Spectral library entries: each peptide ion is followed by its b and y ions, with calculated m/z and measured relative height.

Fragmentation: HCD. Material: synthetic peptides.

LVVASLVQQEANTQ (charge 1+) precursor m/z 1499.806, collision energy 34
1. m/z 147.076 I 61 [y1]
2. m/z 213.160 I 551 [b2]
3. m/z 248.124 I 136 [y2]
4. m/z 312.228 I 506 [b3]
5. m/z 362.167 I 49 [y3]
6. m/z 383.265 I 464 [b4]
7. m/z 470.297 I 868 [b5]
8. m/z 583.381 I 1000 [b6]
9. m/z 682.450 I 333 [b7]
10. m/z 810.508 I 113 [b8]
11. m/z 938.567 I 84 [b9]
12. m/z 1067.609 I 73 [b10]

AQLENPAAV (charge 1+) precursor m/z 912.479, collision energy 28
1. m/z 189.123 I 40 [y2]
2. m/z 200.103 I 356 [b2]
3. m/z 260.160 I 51 [y3]
4. m/z 313.187 I 278 [b3]
5. m/z 357.213 I 1000 [y4]
6. m/z 442.230 I 191 [b4]
7. m/z 471.256 I 293 [y5]
8. m/z 556.273 I 308 [b5]
9. m/z 600.299 I 23 [y6]
10. m/z 653.325 I 103 [b6]
11. m/z 713.383 I 46 [y7]
12. m/z 724.362 I 255 [b7]
13. m/z 795.400 I 358 [b8]

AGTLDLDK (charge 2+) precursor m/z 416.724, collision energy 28
1. m/z 129.066 I 267 [b2]
2. m/z 147.113 I 256 [y1]
3. m/z 230.114 I 166 [b3]
4. m/z 262.140 I 295 [y2]
5. m/z 302.171 I 105 [y5++]
6. m/z 343.198 I 11 [b4]
7. m/z 352.695 I 109 [y6++]
8. m/z 375.224 I 328 [y3]
9. m/z 381.206 I 11 [y7++]
10. m/z 458.225 I 13 [b5]
11. m/z 490.251 I 1000 [y4]
12. m/z 603.335 I 858 [y5]
13. m/z 704.383 I 477 [y6]
14. m/z 761.404 I 672 [y7]

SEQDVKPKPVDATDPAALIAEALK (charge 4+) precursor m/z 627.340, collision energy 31
1. m/z 147.113 I 61 [y1]
2. m/z 217.082 I 92 [b2]
3. m/z 260.197 I 45 [y2]
4. m/z 322.703 I 83 [y6++]
5. m/z 331.234 I 80 [y3]
6. m/z 345.140 I 41 [b3]
7. m/z 379.245 I 62 [y7++]
8. m/z 414.763 I 16 [y8++]
9. m/z 432.226 I 9 [b12+++]
10. m/z 460.167 I 125 [b4]
11. m/z 460.277 I 105 [y4]
12. m/z 498.808 I 116 [y10++]
13. m/z 504.251 I 80 [b14+++]
14. m/z 505.269 I 8 [b9++]
15. m/z 531.314 I 625 [y5]
16. m/z 536.602 I 111 [b15+++]
17. m/z 554.803 I 7 [b10++]
18. m/z 559.236 I 153 [b5]
19. m/z 583.960 I 33 [b17+++]
20. m/z 612.317 I 25 [b11++]
21. m/z 621.655 I 10 [b18+++]
22. m/z 644.398 I 718 [y6]
23. m/z 647.836 I 54 [b12++]
24. m/z 687.331 I 20 [b6]
25. m/z 698.359 I 46 [b13++]
26. m/z 755.873 I 1000 [b14++]
27. m/z 757.482 I 288 [y7]
28. m/z 804.399 I 53 [b15++]
29. m/z 828.519 I 303 [y8]
30. m/z 839.918 I 329 [b16++]
31. m/z 875.436 I 402 [b17++]
32. m/z 899.556 I 44 [y9]
33. m/z 912.479 I 14 [b8]
34. m/z 931.978 I 123 [b18++]
35. m/z 996.609 I 30 [y10]
36. m/z 1510.738 I 15 [b14]

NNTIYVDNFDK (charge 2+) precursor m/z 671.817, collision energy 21
1. m/z 147.113 I 14 [y1]
2. m/z 229.093 I 377 [b2]
3. m/z 262.140 I 20 [y2]
4. m/z 330.141 I 230 [b3]
5. m/z 409.208 I 17 [y3]
6. m/z 443.225 I 142 [b4]
7. m/z 523.251 I 38 [y4]
8. m/z 606.288 I 64 [b5]
9. m/z 638.278 I 133 [y5]
10. m/z 705.357 I 28 [b6]
11. m/z 737.346 I 204 [y6]
12. m/z 900.410 I 1000 [y7]
13. m/z 1013.494 I 376 [y8]
14. m/z 1114.542 I 305 [y9]

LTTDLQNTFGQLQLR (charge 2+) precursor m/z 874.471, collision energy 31
1. m/z 175.119 I 166 [y1]
2. m/z 215.139 I 229 [b2]
3. m/z 288.203 I 199 [y2]
4. m/z 416.262 I 223 [y3]
5. m/z 431.214 I 397 [b4]
6. m/z 529.346 I 273 [y4]
7. m/z 544.298 I 100 [b5]
8. m/z 657.404 I 94 [y5]
9. m/z 672.356 I 70 [b6]
10. m/z 714.426 I 676 [y6]
11. m/z 786.399 I 20 [b7]
12. m/z 861.494 I 654 [y7]
13. m/z 887.447 I 37 [b8]
14. m/z 962.542 I 550 [y8]
15. m/z 1076.585 I 1000 [y9]
16. m/z 1204.643 I 745 [y10]
17. m/z 1317.727 I 191 [y11]
18. m/z 1432.754 I 125 [y12]
19. m/z 1533.802 I 85 [y13]

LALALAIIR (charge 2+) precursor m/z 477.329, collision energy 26
1. m/z 175.119 I 88 [y1]
2. m/z 185.128 I 921 [b2]
3. m/z 288.203 I 50 [y2]
4. m/z 293.208 I 39 [y5++]
5. m/z 298.213 I 411 [b3]
6. m/z 369.250 I 292 [b4]
7. m/z 385.268 I 130 [y7++]
8. m/z 401.287 I 189 [y3]
9. m/z 472.324 I 741 [y4]
10. m/z 482.334 I 67 [b5]
11. m/z 553.371 I 37 [b6]
12. m/z 585.408 I 891 [y5]
13. m/z 656.445 I 979 [y6]
14. m/z 769.529 I 1000 [y7]
15. m/z 840.567 I 341 [y8]

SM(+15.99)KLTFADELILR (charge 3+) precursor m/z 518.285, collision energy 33
1. m/z 175.119 I 317 [y1]
2. m/z 201.147 I 31 [y3++]
3. m/z 235.075 I 136 [b2]
4. m/z 257.689 I 19 [y4++]
5. m/z 288.203 I 478 [y2]
6. m/z 289.154 I 16 [b5++]
7. m/z 362.689 I 37 [b6++]
8. m/z 363.170 I 57 [b3]
9. m/z 398.207 I 31 [b7++]
10. m/z 401.287 I 1000 [y3]
11. m/z 455.721 I 87 [b8++]
12. m/z 476.254 I 99 [b4]
13. m/z 514.371 I 958 [y4]
14. m/z 520.242 I 38 [b9++]
15. m/z 577.301 I 153 [b5]
16. m/z 643.414 I 608 [y5]
17. m/z 659.890 I 43 [y11++]
18. m/z 724.370 I 130 [b6]
19. m/z 733.408 I 7 [y12++]
20. m/z 758.441 I 862 [y6]
21. m/z 795.407 I 56 [b7]
22. m/z 829.478 I 348 [y7]
23. m/z 910.434 I 94 [b8]
24. m/z 976.546 I 58 [y8]
25. m/z 1039.476 I 81 [b9]
26. m/z 1077.594 I 31 [y9]
27. m/z 1152.561 I 17 [b10]
28. m/z 1190.678 I 14 [y10]

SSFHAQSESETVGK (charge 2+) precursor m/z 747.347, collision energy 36
1. m/z 147.113 I 205 [y1]
2. m/z 175.071 I 29 [b2]
3. m/z 204.134 I 1000 [y2]
4. m/z 303.203 I 301 [y3]
5. m/z 404.250 I 232 [y4]
6. m/z 437.688 I 10 [b8++]
7. m/z 459.199 I 479 [b4]
8. m/z 481.204 I 33 [b9++]
9. m/z 530.236 I 420 [b5]
10. m/z 533.293 I 51 [y5]
11. m/z 545.725 I 10 [b10++]
12. m/z 586.781 I 283 [y11++]
13. m/z 596.249 I 29 [b11++]
14. m/z 620.325 I 112 [y6]
15. m/z 658.294 I 289 [b6]
16. m/z 660.315 I 29 [y12++]
17. m/z 745.326 I 116 [b7]
18. m/z 749.368 I 50 [y7]
19. m/z 836.400 I 194 [y8]
20. m/z 874.369 I 194 [b8]
21. m/z 961.401 I 110 [b9]
22. m/z 964.458 I 142 [y9]
23. m/z 1035.495 I 327 [y10]
24. m/z 1090.444 I 135 [b10]
25. m/z 1172.554 I 80 [y11]
26. m/z 1191.491 I 110 [b11]
27. m/z 1290.560 I 12 [b12]
28. m/z 1347.581 I 18 [b13]

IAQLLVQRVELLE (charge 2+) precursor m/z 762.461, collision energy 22
1. m/z 148.060 I 53 [y1]
2. m/z 185.128 I 23 [b2]
3. m/z 261.145 I 372 [y2]
4. m/z 313.187 I 177 [b3]
5. m/z 374.229 I 151 [y3]
6. m/z 426.271 I 149 [b4]
7. m/z 461.795 I 33 [b8++]
8. m/z 503.271 I 85 [y4]
9. m/z 511.329 I 61 [b9++]
10. m/z 539.355 I 167 [b5]
11. m/z 575.851 I 653 [b10++]
12. m/z 602.340 I 29 [y5]
13. m/z 606.372 I 2 [y10++]
14. m/z 632.393 I 1000 [b11++]
15. m/z 638.424 I 97 [b6]
16. m/z 670.401 I 63 [y11++]
17. m/z 688.935 I 275 [b12++]
18. m/z 705.919 I 8 [y12++]
19. m/z 758.441 I 77 [y6]
20. m/z 766.482 I 34 [b7]
21. m/z 886.499 I 116 [y7]
22. m/z 922.583 I 44 [b8]
23. m/z 985.568 I 170 [y8]
24. m/z 1021.652 I 99 [b9]
25. m/z 1098.652 I 100 [y9]
26. m/z 1150.694 I 213 [b10]
27. m/z 1211.736 I 50 [y10]
28. m/z 1263.778 I 252 [b11]
29. m/z 1339.794 I 7 [y11]
30. m/z 1376.862 I 15 [b12]
31. m/z 1410.832 I 4 [y12]